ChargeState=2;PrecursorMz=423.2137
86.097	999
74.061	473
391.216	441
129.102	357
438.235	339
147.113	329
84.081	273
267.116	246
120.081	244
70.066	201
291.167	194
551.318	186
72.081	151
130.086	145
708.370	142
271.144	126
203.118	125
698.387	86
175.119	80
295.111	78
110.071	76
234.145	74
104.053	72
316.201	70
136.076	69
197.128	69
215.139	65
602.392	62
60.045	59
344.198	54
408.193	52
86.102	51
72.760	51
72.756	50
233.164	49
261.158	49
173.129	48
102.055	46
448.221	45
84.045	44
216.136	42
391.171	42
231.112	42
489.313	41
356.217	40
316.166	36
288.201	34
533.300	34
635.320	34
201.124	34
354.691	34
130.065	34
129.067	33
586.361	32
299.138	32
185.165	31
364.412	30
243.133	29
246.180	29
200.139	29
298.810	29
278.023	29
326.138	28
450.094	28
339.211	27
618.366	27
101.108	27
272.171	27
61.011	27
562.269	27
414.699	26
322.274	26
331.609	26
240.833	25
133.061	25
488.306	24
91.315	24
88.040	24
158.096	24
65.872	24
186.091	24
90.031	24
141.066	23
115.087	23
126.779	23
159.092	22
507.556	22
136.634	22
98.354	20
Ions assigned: 60.045 immonium S, 84.081 immonium K-NH3, 86.097 immonium L/I, 101.108 immonium K, 104.053 immonium M, 120.081 immonium F, 129.102 y1-H2O, 130.086 y1-NH3, 147.113 y1, 216.136 y2-H2O, 231.112 b2-CH4SO, 233.164 internal FL-CO, 234.145 y2, 261.158 internal FL, 267.116 a2, 291.167 y3, 295.111 b2, 344.198 b3-CH4SO, 391.216 p-CH4SO++, 408.193 b3, 414.699 p-NH3++, 438.235 y4, 551.318 y5, 635.320 b6-CH4SO, 698.387 y6
First choice: M[+15.9949]FLFGSK 0.99
Modifications: oxidation on M1
Formula: C40H60N8O10S
Error: -2.9 ppm
Explained intensity: 58%
Cleavages seen: 6 of 6
Residues the ladder does not order: none

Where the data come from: Source organism: Arabidopsis thaliana. The study asks which proteins are near the Arabidopsis FRIENDLY (FMT) protein during translation, using TurboID proximity labelling. Seedlings expressing Turbo-FMT or the Turbo-YFP control were labelled with biotin, with or without prior cycloheximide to block translation. Biotinylated proteins were purified and identified by LC-MS/MS. The sample: material: seedlings; time: 8 days growth, 6 h biotin labelling; medium: liquid medium; extract: streptavidin-purified biotinylated proteins, on-bead trypsin digest. Proteins were digested with trypsin. The instrument used was Q Exactive Plus.